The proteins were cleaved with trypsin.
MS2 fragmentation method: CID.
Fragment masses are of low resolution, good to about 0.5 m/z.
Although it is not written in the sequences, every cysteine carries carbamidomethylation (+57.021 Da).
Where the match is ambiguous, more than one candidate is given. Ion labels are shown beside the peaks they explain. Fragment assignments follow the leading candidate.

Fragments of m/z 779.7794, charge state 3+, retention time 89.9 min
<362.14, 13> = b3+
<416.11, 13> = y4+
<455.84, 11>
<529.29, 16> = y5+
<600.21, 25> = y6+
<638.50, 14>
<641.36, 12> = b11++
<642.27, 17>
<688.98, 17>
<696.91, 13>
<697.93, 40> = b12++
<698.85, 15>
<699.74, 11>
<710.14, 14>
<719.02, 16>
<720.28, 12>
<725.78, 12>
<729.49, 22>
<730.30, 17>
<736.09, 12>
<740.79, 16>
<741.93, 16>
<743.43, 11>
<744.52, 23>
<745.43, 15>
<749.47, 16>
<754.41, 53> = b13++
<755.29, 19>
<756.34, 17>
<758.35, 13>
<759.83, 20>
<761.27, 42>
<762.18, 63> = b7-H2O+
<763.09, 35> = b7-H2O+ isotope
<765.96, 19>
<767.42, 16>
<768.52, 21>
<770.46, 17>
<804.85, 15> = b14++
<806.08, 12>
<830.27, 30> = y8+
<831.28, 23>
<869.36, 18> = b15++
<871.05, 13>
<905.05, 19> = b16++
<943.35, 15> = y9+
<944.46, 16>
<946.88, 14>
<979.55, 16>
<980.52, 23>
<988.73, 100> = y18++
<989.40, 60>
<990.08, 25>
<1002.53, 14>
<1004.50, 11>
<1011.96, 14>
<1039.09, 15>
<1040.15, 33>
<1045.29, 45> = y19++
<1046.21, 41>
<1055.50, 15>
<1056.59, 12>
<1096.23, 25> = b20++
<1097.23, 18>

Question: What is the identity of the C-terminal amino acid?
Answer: Lysine, K.

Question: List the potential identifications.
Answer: TFIPSHPPYIQLITEALVGLK
Match probability: 99%

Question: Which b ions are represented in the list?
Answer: b3, b11, b12, b13, b14, b15, b16 and b20.

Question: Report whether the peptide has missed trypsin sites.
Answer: Zero missed sites.

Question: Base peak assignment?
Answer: The ion observed at m/z 988.73 is y18++. It represents the last 18 residues (PSHPPYIQLITEALVGLK), charge 2+.

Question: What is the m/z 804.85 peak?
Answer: m/z 804.85, ion b14++, the first 14 residues (TFIPSHPPYIQLIT), charge 2+.